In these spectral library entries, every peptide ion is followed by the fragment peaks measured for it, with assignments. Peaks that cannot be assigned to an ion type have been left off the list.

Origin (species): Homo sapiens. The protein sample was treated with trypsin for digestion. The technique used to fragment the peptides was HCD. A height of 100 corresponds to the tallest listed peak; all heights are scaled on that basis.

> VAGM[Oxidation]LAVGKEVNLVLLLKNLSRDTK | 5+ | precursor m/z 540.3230
(129.103,45) = y1-H2O
(143.118,53) = a2
(171.113,30) = b2
(228.136,11) = b3
(248.161,58) = y2
(276.102,23) = int. AGM[Oxidation]
(318.149,14) = int. GM[Oxidation]L
(389.186,14) = int. AGM[Oxidation]L
(481.278,13) = y8²⁺
(488.254,12) = b5
(537.820,22) = y9²⁺
(559.294,15) = b6
(593.323,13) = b12²⁺
(594.362,33) = y10²⁺
(606.325,11) = y5
(650.903,100) = y11²⁺
(680.746,27) = y18³⁺
(681.081,40) = y18³⁺ isotope
(700.440,34) = y12²⁺
(713.770,38) = y19³⁺
(737.448,44) = y20³⁺
(756.983,15) = y13²⁺
(757.482,16) = y13²⁺ isotope
(775.144,38) = y21³⁺
(775.478,59) = y21³⁺ isotope
(814.002,22) = y14²⁺
(833.450,41) = y7
(863.536,11) = y15²⁺
(864.035,17) = y15²⁺ isotope
(928.058,20) = y16²⁺
(928.559,30) = y16²⁺ isotope
(961.544,19) = y8
(1074.632,13) = y9
Chance of being right: 0.99